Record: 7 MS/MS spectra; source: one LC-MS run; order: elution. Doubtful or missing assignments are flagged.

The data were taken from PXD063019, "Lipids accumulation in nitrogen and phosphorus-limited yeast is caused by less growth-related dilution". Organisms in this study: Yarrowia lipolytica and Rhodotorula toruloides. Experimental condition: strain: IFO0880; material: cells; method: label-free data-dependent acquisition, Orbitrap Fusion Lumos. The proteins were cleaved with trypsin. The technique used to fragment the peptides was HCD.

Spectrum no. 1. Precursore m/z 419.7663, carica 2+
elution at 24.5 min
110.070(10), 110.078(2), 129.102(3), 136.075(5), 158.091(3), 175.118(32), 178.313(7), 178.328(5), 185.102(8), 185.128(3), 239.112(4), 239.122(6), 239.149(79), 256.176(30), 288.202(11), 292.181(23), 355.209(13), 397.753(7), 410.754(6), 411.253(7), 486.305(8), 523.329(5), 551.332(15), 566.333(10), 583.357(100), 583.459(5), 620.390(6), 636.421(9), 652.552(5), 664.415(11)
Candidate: VRPPTIR [0.90]
Precursor error: -0.5 ppm | Intensity explained: 79% | Backbone bonds with an ion: 4 of 6
Marked peaks:
y1-NH3 158.091
y1 175.118
b2-NH3 239.149
b2 256.176
y2 288.202
y5²⁺ 292.181
prec-H2O²⁺ 410.754
prec-NH3²⁺ 411.253
y4 486.305
b5 551.332
y5-NH3 566.333
y5 583.357
a6 636.421
b6 664.415

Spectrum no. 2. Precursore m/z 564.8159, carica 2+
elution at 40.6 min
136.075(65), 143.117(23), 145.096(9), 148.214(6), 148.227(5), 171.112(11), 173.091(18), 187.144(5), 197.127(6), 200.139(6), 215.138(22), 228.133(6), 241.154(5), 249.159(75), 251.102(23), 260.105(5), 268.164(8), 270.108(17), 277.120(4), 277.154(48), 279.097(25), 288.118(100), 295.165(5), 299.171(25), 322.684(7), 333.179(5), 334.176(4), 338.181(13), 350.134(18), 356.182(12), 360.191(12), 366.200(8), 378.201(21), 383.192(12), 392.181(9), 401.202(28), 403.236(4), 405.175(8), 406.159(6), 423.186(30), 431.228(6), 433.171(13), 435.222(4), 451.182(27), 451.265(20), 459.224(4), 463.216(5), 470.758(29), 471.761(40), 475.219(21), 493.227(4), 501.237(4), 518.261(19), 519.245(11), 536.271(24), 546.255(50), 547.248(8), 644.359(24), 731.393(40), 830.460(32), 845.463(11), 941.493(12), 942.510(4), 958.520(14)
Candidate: AVQVSPSELAK [0.65]
Marked peaks:
a2 143.117
b2 171.112
y2-H2O 200.139
b3 299.171
y6²⁺ 322.684
y7²⁺ 366.200
y9-H2O²⁺ 470.758
y6 644.359
y7 731.393
y8 830.460
y9-NH3 941.493
y9 958.520

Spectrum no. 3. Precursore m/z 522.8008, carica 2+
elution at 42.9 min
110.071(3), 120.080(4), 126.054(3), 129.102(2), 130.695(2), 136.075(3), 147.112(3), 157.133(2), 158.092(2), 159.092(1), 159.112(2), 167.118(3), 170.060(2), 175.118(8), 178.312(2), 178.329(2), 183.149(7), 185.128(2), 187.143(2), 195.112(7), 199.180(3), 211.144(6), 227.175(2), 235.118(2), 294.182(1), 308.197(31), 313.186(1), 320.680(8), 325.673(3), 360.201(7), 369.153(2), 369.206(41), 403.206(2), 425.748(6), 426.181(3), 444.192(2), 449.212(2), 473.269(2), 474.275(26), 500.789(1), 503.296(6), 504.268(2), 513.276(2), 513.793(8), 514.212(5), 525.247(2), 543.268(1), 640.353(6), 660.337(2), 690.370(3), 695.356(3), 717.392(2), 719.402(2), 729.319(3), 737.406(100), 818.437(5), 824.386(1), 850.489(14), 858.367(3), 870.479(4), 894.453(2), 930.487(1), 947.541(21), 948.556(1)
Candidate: PPIPHGGLTR [0.99]
Precursor error: -0.5 ppm | Intensity explained: 76% | Backbone bonds with an ion: 6 of 9
Marked peaks:
imm H 110.071
y1-NH3 158.092
a2 167.118
y1 175.118
internal PI-CO 183.149
b2 195.112
internal PI 211.144
internal PH 235.118
b3 308.197
y6²⁺ 320.680
y7-H2O²⁺ 360.201
y7²⁺ 369.206
y8²⁺ 425.748
y9²⁺ 474.275
y5 503.296
prec-H2O²⁺ 513.793
y6 640.353
y7 737.406
y8 850.489
b9 870.479
y9 947.541

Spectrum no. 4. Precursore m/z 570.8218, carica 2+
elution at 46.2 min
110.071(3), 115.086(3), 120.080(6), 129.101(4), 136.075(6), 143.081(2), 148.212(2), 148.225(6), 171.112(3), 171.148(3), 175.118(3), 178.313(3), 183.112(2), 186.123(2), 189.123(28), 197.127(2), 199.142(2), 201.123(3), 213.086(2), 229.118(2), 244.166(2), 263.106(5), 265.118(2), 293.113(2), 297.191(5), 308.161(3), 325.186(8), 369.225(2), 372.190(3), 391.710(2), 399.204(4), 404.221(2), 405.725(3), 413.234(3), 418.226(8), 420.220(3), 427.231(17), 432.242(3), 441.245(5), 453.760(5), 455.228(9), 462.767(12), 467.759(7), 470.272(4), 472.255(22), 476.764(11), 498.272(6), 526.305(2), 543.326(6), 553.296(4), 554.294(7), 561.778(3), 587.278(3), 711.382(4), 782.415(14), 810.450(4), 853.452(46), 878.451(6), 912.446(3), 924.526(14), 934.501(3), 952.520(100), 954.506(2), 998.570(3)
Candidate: AATGRLPDAVVA [0.65]
Marked peaks:
a2 115.086
b2 143.081
y2-H2O 171.112
internal VV-CO 171.148
y2 189.123
internal VV 199.142
internal PD 213.086
b8²⁺ 391.710
b9-H2O²⁺ 418.226
b9²⁺ 427.231
b10-H2O²⁺ 467.759
b10²⁺ 476.764
b11²⁺ 526.305
y6-H2O 553.296
b8 782.415
b9 853.452
a10 924.526
b10-H2O 934.501
b10 952.520
y10 998.570

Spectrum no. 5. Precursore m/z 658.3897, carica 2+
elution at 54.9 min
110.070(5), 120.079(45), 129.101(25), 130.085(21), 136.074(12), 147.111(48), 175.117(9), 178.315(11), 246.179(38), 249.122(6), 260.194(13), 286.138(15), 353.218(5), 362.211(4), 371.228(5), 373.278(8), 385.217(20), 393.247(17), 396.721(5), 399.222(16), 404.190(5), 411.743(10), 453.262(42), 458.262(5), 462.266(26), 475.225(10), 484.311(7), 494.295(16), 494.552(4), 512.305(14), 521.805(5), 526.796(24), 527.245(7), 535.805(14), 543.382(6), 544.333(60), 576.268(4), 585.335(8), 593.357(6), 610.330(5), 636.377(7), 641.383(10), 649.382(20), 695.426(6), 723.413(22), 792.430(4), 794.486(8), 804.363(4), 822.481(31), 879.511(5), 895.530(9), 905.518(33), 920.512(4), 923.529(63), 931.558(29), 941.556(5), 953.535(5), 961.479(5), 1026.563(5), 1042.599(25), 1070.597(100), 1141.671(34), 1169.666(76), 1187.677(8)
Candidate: IDRPAGIVTFVK [0.99]
Precursor error: -0.9 ppm | Intensity explained: 79% | Backbone bonds with an ion: 8 of 11
Marked peaks:
imm F 120.079
y1-H2O 129.101
y1-NH3 130.085
y1 147.111
y2 246.179
internal TF 249.122
b7²⁺ 362.211
internal GIVT 371.228
b3 385.217
y3 393.247
b8²⁺ 411.743
b9-H2O²⁺ 453.262
b9²⁺ 462.266
y4 494.295
b10-H2O²⁺ 526.796
b10²⁺ 535.805
y10²⁺ 544.333
b11²⁺ 585.335
y5 593.357
b6 610.330
prec-H2O²⁺ 649.382
b7 723.413
a8 794.486
b8 822.481
a9 895.530
b9-H2O 905.518
b9 923.529
y9 931.558
a10 1042.599
b10 1070.597
a11 1141.671
b11 1169.666

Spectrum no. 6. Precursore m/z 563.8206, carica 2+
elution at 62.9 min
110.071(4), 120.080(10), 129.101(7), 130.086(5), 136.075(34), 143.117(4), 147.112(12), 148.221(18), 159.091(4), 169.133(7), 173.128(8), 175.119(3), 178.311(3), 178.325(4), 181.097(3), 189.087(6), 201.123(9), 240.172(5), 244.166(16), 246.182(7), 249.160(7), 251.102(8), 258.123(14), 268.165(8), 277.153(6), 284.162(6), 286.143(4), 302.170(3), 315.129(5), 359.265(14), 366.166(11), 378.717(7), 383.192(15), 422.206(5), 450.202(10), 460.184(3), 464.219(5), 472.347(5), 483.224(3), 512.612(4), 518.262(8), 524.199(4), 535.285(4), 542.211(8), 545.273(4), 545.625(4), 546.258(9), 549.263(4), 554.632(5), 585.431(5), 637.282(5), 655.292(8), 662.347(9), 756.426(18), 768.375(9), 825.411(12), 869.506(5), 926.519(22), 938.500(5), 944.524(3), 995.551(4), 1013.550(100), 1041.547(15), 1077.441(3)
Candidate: ISD[Dehydrated]DELILVK [0.40]; alternatively ISDD[Dehydrated]ELILVK [0.30]; alternatively ISDDE[Dehydrated]LILVK [0.20]
The doubt is over which residue is modified.
Marked peaks (first sequence):
y1-H2O 129.101
y1-NH3 130.086
y1 147.112
a2 173.128
b2 201.123
y2 246.182
y3 359.265
y4 472.347
b5-H2O 524.199
b5 542.211
y5 585.431
b6-H2O 637.282
b6 655.292
b7 768.375
y8 926.519
y9-H2O 995.551
y9 1013.550

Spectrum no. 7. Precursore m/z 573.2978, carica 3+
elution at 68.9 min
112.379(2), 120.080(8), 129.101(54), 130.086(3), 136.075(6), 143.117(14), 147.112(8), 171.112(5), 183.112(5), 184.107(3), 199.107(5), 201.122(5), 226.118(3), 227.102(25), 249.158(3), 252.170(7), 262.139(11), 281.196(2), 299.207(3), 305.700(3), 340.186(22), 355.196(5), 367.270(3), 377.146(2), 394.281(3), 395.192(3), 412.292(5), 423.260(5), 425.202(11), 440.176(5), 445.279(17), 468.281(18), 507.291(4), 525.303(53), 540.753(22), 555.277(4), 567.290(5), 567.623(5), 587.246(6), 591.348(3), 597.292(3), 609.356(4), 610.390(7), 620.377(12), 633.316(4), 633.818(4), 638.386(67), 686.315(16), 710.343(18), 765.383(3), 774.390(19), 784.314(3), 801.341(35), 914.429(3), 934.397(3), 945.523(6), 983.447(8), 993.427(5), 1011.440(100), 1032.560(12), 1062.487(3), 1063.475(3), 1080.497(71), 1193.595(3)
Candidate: GLKPEIPS[Dehydrated]LDNFYDK [0.90]
Precursor error: -0.4 ppm | Intensity explained: 73% | Backbone bonds with an ion: 11 of 14
Marked peaks:
imm F 120.080
y1-H2O 129.101
y1-NH3 130.086
imm Y 136.075
a2 143.117
y1 147.112
b2 171.112
internal S[Dehydrated]L 183.112
internal PE-CO 199.107
internal PE 227.102
y2 262.139
b3-H2O 281.196
b3 299.207
internal PEI 340.186
internal KPE 355.196
internal DNF 377.146
internal PS[Dehydrated]LD 395.192
y3 425.202
internal LKPE 468.281
b5-H2O 507.291
b5 525.303
y9²⁺ 540.753
prec-H2O³⁺ 567.290
prec-NH3³⁺ 567.623
y10²⁺ 597.292
a6 610.390
b6-H2O 620.377
b6 638.386
y5 686.315
y12²⁺ 710.343
y13-H2O²⁺ 765.383
y13²⁺ 774.390
y6-NH3 784.314
y6 801.341
y7 914.429
y8 983.447
y9-H2O 1062.487
y9-NH3 1063.475
y9 1080.497